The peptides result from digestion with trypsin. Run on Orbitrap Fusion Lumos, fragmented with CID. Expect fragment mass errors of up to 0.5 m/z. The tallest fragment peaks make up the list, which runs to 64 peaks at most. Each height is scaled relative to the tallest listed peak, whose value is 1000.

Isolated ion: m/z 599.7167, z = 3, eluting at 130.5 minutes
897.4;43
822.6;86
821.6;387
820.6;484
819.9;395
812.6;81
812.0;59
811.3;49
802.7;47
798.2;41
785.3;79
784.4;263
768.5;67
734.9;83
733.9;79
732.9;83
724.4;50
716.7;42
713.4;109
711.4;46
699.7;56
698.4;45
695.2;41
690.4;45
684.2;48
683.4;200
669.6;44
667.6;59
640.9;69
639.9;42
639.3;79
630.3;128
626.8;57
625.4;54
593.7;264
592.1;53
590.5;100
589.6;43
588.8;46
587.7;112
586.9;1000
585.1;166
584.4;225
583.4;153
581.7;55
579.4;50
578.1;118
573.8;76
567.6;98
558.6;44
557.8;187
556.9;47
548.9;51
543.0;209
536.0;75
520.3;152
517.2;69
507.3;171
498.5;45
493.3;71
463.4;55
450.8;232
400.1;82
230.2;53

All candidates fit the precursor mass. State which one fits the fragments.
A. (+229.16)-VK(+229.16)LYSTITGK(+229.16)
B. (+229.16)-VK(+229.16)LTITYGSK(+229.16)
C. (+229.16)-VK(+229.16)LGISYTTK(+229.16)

B.

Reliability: 0.99
Fragment matches: 450.8 b4^2+, 463.4 y2, 507.3 b5^2+, 520.3 y3, 557.8 b6^2+, 593.7 p-18^3+, 683.4 y4, 684.2 y4 13C, 711.4 b9^2+, 734.9 y9^2+, 784.4 y5, 785.3 y5 13C, 897.4 y6